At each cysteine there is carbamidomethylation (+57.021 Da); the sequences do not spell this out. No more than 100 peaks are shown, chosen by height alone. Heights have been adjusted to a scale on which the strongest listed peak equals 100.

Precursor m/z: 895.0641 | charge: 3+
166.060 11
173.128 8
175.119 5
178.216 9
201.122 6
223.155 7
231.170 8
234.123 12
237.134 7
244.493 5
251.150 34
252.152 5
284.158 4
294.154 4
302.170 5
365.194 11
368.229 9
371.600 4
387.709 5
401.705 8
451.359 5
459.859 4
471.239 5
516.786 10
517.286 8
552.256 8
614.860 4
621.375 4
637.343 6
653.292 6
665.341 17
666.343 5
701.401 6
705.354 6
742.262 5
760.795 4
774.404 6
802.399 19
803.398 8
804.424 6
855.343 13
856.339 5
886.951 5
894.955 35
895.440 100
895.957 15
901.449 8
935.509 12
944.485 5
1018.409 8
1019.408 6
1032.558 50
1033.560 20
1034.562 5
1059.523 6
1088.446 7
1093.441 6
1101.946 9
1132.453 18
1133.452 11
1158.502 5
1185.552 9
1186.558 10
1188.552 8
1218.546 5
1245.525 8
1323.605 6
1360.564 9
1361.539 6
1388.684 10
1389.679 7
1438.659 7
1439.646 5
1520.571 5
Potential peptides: {"IHNQCSDYNLDCMPPHGYIHVL": 0.99}
Modifications: only the fixed ones
Chemical formula: C116H171N33O35S3
Theoretical neutral mass: 2682.1777 Da
Explained intensity: 46%
Taxon: Homo sapiens
Stretches of unproven order: I1-H2, Q4-C5, S6-D7, P15-H16, G17-Y18, V21-L22
Labelled peaks: y2 at 231.170; y3 at 368.229; y6 at 701.401; y8 at 935.509; y9 at 1032.558; y9^2 at 516.786; y12 at 1438.659; b2 at 251.150; b3 at 365.194; b5 at 653.292; b7 at 855.343; b8 at 1018.409; b9 at 1132.453; b10 at 1245.525; b11 at 1360.564; b12 at 1520.571; b12^2 at 760.795; b18^2 at 1101.946; b19^2 at 1158.502; b18-17^2 at 1093.441; a2 at 223.155; internal HV at 237.134; internal HGYI at 471.239; internal PPHGY at 552.256; internal PPHGYI at 665.341; b2 13C at 252.152; y9^2 13C at 517.286; internal PPHGYI 13C at 666.343; b7 13C at 856.339; b8 13C at 1019.408; y9 13C at 1033.560; y9 13C2 at 1034.562; b9 13C at 1133.452

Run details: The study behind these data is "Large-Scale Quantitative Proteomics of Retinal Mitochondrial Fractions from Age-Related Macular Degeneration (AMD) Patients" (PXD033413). The specimen is from Homo sapiens. Sample details: material: retinal pigment epithelium, organelle-enriched fraction; clinical group: early AMD (Minnesota Grading System stage 2). The peptides come from proteins digested with trypsin. The instrument was Orbitrap Fusion Lumos.